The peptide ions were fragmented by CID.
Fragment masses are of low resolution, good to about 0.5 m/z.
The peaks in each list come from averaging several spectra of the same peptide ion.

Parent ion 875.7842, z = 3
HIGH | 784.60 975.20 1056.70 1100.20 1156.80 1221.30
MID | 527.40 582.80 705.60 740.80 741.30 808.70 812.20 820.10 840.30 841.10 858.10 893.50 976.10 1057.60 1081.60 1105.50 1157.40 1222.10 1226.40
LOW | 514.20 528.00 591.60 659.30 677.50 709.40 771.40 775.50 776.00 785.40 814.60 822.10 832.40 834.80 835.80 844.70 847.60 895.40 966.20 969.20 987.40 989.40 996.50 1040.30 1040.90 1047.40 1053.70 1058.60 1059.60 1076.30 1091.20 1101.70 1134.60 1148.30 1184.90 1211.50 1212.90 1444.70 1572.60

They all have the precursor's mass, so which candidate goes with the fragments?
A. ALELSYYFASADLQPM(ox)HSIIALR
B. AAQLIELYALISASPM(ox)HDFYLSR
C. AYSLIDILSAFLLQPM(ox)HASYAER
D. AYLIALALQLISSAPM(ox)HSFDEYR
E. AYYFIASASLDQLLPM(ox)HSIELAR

Answer: A
Matching the b and y ions to the spectrum gives 21 for A, 3 for B, 4 for C, 4 for D and 4 for E.

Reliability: 0.99
Ions assigned: 1053.70 y9, 527.40 y9 2+, 591.60 y10 2+ +Q, 705.60 y12 2+ +DL, 740.80 y13 2+ +A, 784.60 y14 2+ +S, 820.10 y15 2+ +A, 893.50 y16 2+ +F, 975.20 y17 2+ +Y, 1056.70 y18 2+ +Y, 1100.20 y19 2+ +S, 1156.80 y20 2+ +L, 1221.30 y21 2+ +E, 814.60 y21 3+, 514.20 b5, 677.50 b6 +Y, 840.30 b7 +Y, 987.40 b8 +F, 1444.70 b13, 1572.60 b14 +Q, 1226.40 b22 2+, 775.50 y14-H2O 2+, 1091.20 y19-H2O 2+, 659.30 b6-H2O